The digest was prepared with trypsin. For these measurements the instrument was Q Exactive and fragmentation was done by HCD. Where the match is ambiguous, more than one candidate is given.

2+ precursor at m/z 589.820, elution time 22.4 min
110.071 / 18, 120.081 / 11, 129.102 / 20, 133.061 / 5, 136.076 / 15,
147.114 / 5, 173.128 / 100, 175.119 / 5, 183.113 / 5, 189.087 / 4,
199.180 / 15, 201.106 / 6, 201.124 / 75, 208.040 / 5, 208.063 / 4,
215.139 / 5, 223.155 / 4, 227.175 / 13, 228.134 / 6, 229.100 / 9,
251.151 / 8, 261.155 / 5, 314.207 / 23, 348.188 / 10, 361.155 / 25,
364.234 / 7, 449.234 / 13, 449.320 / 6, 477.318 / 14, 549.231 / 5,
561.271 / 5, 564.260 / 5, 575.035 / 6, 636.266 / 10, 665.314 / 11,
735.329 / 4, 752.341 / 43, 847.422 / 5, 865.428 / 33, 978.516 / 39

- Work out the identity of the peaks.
  147.114 (y1 +K), 261.155 (y2 +N), 348.188 (y3 +S), 449.234 (y4 +T), 564.260 (y5 +D), 665.314 (y6 +T), 752.341 (y7 +S), 865.428 (y8 +L), 978.516 (y9 +L), 201.124 (b2 +TV), 314.207 (b3 +L), 129.102 (y1-H2O), 847.422 (y8-H2O), 183.113 (b2-H2O), 173.128 (a2), 189.087 (int. ST), 199.180 (int. LL-CO), 227.175 (int. LL)

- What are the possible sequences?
  - TVLLSTDTSNK (99%)